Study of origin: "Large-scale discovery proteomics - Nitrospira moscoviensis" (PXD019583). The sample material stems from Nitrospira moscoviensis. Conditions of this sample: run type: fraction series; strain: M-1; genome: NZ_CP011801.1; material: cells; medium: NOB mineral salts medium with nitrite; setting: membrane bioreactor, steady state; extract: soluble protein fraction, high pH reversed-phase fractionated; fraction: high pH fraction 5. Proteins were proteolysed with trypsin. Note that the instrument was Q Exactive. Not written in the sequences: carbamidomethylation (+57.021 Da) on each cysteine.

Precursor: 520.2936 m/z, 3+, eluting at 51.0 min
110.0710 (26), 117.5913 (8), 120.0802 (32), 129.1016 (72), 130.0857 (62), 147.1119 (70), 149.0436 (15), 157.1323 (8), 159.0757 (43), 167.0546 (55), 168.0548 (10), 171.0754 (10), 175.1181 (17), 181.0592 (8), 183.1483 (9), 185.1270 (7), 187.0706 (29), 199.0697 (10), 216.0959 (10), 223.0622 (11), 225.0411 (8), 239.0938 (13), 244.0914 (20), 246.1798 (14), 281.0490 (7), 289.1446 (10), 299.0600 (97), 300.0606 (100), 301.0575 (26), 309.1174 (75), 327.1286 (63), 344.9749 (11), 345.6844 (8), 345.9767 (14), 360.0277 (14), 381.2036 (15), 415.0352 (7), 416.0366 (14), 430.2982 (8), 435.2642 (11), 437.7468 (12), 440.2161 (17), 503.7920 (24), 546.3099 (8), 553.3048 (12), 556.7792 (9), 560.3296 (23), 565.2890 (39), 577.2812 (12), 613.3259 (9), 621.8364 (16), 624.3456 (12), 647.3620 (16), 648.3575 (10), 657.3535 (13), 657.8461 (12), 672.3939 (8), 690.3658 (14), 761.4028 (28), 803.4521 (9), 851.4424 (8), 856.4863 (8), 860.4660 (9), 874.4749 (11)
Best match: (-17.03)-QSQLLHARPDIAVK, confident
Theoretical neutral mass: 1557.8627 Da
Precursor error: -2.4 ppm
Intensity explained: 50%
Backbone bonds with an ion: 10 of 13
Source protein: Porphobilinogen deaminase (hemC, A0A0K2GB73)
Residues: 138-151
Protein's organism: Nitrospira moscoviensis
Neutral mass: 1557.859 Da
Fragment assignments: 110.0710 immonium H, 129.1016 y1-H2O, 130.0857 y1-NH3, 147.1119 y1, 157.1323 int(IA-CO), 171.0754 a2, 181.0592 b2-H2O, 185.1270 int(IA), 199.0697 b2, 216.0959 int(SQ), 246.1798 y2, 309.1174 b3-H2O, 327.1286 b3, 345.6844 b6^2, 381.2036 b7^2, 430.2982 y4, 435.2642 y8^2, 440.2161 b4, 503.7920 y9^2, 553.3048 b5, 556.7792 b10-NH3^2, 560.3296 y10^2, 565.2890 b10^2, 613.3259 b11-NH3^2, 621.8364 b11^2, 648.3575 b12-H2O^2, 657.3535 b12^2, 672.3939 y12-NH3^2, 690.3658 b6, 761.4028 b7